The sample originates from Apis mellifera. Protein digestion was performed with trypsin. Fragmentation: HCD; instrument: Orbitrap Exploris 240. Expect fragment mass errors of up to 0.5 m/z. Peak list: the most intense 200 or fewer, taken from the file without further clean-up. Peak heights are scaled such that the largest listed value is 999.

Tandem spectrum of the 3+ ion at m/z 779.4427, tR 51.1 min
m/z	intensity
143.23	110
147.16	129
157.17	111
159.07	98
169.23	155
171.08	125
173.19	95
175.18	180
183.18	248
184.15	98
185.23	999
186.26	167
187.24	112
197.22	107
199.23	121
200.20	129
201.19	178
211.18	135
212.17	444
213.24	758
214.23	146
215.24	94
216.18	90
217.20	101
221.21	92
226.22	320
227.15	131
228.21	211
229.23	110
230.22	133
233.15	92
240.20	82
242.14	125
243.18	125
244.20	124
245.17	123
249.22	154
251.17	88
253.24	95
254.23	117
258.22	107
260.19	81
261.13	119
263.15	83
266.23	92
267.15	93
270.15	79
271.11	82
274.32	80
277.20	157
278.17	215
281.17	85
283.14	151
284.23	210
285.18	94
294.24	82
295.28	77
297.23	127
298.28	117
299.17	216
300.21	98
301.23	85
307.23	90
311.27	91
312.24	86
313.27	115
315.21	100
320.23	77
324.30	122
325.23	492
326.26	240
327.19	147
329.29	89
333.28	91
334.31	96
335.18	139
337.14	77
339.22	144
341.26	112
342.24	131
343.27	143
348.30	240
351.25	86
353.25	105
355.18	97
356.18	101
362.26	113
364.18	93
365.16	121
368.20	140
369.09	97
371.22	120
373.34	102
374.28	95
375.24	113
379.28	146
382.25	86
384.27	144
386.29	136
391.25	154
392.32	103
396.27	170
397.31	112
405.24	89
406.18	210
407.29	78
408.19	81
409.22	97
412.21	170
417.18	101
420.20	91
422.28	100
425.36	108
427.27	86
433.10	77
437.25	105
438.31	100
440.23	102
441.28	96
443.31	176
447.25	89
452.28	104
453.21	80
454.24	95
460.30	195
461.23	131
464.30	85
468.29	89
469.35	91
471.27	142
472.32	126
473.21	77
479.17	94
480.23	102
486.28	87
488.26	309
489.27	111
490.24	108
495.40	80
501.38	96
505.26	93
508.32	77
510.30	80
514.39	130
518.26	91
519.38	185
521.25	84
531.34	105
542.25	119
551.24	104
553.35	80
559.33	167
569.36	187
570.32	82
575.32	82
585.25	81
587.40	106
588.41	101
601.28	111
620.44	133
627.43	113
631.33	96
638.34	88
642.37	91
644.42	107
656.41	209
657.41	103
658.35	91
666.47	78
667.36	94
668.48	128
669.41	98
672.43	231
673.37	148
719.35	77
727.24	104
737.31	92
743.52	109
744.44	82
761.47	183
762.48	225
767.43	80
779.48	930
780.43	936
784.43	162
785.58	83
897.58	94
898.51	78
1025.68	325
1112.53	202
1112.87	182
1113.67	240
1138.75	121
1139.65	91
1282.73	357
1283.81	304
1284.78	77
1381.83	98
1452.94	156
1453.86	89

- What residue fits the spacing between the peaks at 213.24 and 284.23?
  Between the peaks lies a gap of 70.99, matching alanine (A), for which the residue mass is 71.04.

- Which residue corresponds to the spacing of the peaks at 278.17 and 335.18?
  gap=57.01; residue=glycine (G); residue mass=57.02

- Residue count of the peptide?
  Peptide length = 23 residues.

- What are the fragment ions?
  147.16  y1 +K
278.17  y2 +M
335.18  y3 +G
406.18  y4 +A
519.38  y5 +L
656.41  y6 +H
784.43  y7 +Q
897.58  y8 +I
1025.68  y10 +GA
1282.73  y13 +GIS
1381.83  y14 +V
213.24  b2 +IV
284.23  b3 +A
495.40  b5 +PN
638.34  y6-H2O
767.43  y7-NH3
266.23  b3-H2O
185.23  a2
260.19  y2-H2O or y5 2+
1112.53  y11 or y22 2+
407.29  y4 13C
657.41  y6 13C
785.58  y7 13C
1283.81  y13 13C

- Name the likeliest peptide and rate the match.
  IVAPNLYIAVGISGAIQHLAGMK, confident, 99%

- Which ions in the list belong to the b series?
  b2, b3 and b5.

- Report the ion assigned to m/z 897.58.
  The peak at m/z 897.58 is the ion y8, which here means the last 8 residues (IQHLAGMK), charge 1+.

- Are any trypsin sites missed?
  Missed cleavages: none.